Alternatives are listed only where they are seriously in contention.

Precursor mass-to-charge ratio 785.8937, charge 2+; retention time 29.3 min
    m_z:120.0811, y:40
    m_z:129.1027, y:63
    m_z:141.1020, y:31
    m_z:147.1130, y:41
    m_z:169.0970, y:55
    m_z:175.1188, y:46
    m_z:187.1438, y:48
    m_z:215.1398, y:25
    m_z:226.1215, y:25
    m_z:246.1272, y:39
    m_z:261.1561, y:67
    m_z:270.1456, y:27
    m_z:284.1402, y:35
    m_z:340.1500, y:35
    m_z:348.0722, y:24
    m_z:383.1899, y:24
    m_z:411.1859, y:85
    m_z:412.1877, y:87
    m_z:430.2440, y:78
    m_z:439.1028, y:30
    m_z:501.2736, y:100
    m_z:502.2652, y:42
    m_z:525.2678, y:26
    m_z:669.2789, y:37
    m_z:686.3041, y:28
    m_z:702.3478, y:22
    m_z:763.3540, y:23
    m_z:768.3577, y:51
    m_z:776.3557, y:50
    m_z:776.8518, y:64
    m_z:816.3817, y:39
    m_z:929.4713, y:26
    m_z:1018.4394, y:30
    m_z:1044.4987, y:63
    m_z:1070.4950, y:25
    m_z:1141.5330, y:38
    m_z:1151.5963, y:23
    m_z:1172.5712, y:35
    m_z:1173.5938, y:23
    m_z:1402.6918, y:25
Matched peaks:
- 129.1027: y1-H2O+
- 141.1020: a2+
- 147.1130: y1+
- 169.0970: b2+
- 270.1456: b3+
- 430.2440: y3+
- 501.2736: y4+
- 816.3817: y7+
- 929.4713: y8+
- 1044.4987: y9+
- 1070.4950: b10+
- 1141.5330: b11+
- 1172.5712: y10+
- 1402.6918: y12+
ID: PATEKDLAEDAPWK, probability 99%
Molecular formula: C70H107N17O24
Theoretical neutral mass: 1569.7675 Da
Error: +3.4 ppm
Intensity explained: 39%
Backbone bonds with an ion: 9 of 13
Residues the ladder does not order: P1-A2, A8-D10, P12-W13

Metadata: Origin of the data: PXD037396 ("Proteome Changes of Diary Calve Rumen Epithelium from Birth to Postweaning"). The sample derives from Bos taurus. Conditions of this sample: strain: Holstein; material: rumen epithelium. Enzyme: trypsin. Precursors were fragmented using HCD; instrument: Q Exactive HF.